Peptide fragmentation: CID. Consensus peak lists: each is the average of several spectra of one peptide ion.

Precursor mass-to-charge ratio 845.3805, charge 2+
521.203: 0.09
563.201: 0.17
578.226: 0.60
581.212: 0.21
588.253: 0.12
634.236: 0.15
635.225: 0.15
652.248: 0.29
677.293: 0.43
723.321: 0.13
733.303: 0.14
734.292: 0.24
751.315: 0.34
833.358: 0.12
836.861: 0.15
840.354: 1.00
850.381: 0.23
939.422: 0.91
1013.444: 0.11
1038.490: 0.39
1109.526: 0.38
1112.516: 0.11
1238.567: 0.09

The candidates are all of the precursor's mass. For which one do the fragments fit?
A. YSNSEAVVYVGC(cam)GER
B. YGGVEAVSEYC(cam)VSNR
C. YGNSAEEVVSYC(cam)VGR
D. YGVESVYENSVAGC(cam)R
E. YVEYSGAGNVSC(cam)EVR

Answer: A
Looking at matched b and y ions, we get 14 for A, 0 for B, 2 for C, 0 for D and 0 for E.

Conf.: near certain
Annotation:
mz,ion
521.20,y4
563.20,b5-18
578.23,y5
581.21,b5
634.24,b6-18
635.23,b6-17
652.25,b6
677.29,y6
723.32,a7
733.30,b7-18
734.29,b7-17
751.32,b7
833.36,b8-17
836.86,parent-17^2
840.35,y7
850.38,b8
939.42,y8
1013.44,b9
1038.49,y9
1109.53,y10
1112.52,b10
1238.57,y11